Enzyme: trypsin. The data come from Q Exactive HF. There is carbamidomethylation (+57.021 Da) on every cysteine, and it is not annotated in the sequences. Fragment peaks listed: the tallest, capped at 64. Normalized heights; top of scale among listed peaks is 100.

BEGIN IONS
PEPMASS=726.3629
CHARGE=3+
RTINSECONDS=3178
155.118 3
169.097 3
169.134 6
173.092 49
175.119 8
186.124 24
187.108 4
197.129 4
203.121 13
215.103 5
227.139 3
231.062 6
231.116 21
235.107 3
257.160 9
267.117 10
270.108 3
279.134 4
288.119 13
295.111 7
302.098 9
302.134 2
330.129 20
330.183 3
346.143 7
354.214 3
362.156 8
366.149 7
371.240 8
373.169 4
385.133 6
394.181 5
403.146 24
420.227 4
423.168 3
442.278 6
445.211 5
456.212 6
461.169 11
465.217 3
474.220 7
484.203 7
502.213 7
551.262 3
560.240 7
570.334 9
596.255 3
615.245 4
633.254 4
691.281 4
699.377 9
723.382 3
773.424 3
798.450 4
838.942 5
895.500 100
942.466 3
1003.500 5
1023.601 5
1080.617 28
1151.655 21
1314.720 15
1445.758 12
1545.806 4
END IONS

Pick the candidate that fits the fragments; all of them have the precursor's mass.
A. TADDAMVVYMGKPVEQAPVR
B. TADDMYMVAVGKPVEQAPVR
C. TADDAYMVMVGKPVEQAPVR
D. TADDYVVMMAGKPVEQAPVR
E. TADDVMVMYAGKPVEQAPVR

Option E. Tally of matched b and y ions: 13 for A, 13 for B, 13 for C, 14 for D and 19 for E.

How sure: 0.99
Peak assignments:
mz,ion
169.097,int AP
169.134,int PV-CO
173.092,b2
175.119,y1
186.124,y3²⁺
187.108,int DV-CO
197.129,int PV
203.121,int VM-CO
215.103,int DV
231.062,int DD
231.116,int VM
235.107,int YA
257.160,y2-NH3
267.117,int MY-CO
270.108,b3-H2O
288.119,b3
295.111,int MY
302.098,int ADD
330.129,int DDV
330.183,int VMV
346.143,int DVM
354.214,y3-NH3
362.156,int MVM
366.149,int MYA
371.240,y3
385.133,b4-H2O
394.181,int VMY
403.146,b4
420.227,int YAGK
423.168,int MYAG
442.278,y4
445.211,int DVMV
461.169,int DDVM
465.217,int VMYA
474.220,a5
484.203,b5-H2O
502.213,b5
570.334,y5
615.245,b6-H2O
633.254,b6
699.377,y6
723.382,y13²⁺
798.450,y7
895.500,y8
1023.601,y9
1080.617,y10
1151.655,y11
1314.720,y12
1445.758,y13